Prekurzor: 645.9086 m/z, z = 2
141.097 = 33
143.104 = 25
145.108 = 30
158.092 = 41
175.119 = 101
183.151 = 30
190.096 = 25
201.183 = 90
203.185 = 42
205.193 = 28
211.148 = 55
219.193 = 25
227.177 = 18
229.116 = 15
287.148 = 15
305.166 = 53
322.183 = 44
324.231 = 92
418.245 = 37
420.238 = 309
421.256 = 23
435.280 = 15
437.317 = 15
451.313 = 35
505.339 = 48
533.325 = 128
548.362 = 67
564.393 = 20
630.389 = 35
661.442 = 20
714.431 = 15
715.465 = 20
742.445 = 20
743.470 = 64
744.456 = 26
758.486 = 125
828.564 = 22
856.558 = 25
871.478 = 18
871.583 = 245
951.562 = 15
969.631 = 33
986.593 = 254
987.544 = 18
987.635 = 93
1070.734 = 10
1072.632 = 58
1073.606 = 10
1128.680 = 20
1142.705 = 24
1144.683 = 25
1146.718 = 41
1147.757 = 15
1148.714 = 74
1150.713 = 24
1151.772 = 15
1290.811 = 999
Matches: {"(+304.21)-DLPLLLFR": "99%"}
Chemical formula: C55[13C]7H103N14[15N]O14
Theoretical neutral mass: 1289.8014 Da
Error: +1.0 ppm
Explained intensity: 65%
Cleavages seen: 7 of 7
Protein: D-3-phosphoglycerate dehydrogenase (PHGDH, O43175)
Location: 462-469
Neutral mass: 1289.803 Da
Residues whose order the peaks leave open: none
Fragment matches: p (1290.81); b1 (420.24); y7 (871.58); b2 (533.33); y6 (758.49); y1 (175.12); internal LPL (324.23); y4 (548.36); b4 (743.47); y2-NH3 (305.17); y2 (322.18); y1-NH3 (158.09); y3-NH3 (418.25); b3 (630.39); b6 (969.63); b5 (856.56); y5 (661.44); a4 (715.47); y3 (435.28); internal LPLL (437.32)

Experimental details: Biological source: Homo sapiens. Proteolytic enzyme: trypsin. Tandem mass spectra were obtained on TripleTOF 5600.